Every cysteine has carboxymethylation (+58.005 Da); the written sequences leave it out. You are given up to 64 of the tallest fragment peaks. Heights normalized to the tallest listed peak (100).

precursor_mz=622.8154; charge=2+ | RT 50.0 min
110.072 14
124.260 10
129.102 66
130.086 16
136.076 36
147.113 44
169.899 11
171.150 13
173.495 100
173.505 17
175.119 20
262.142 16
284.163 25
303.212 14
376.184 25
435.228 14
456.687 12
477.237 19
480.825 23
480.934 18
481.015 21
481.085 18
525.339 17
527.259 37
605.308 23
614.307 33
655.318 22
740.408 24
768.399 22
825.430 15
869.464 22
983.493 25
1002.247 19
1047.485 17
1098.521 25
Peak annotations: {"y1-H2O": 129.102, "y1-NH3": 130.086, "y1": 147.113, "y2": 262.142, "y3": 376.184, "b7++": 435.228, "y4": 477.237, "b4": 527.259, "precursor-NH3++": 614.307, "b5": 655.318, "a6": 740.408, "b6": 768.399, "b7": 869.464, "b8": 983.493, "b9": 1098.521}
Candidate peptides:
1. [Formyl]-RQVDQLTNDK (confidence 0.75)
Observed mass: 1243.616 Da

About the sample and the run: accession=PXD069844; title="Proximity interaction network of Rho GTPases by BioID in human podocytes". Biological source: Homo sapiens. Conditions of this sample: material: immortalized podocytes, streptavidin pulldown; treatment: BioID bait Cdc42; genotype: wild type. The proteins underwent trypsin digestion. Spectra from Orbitrap Fusion.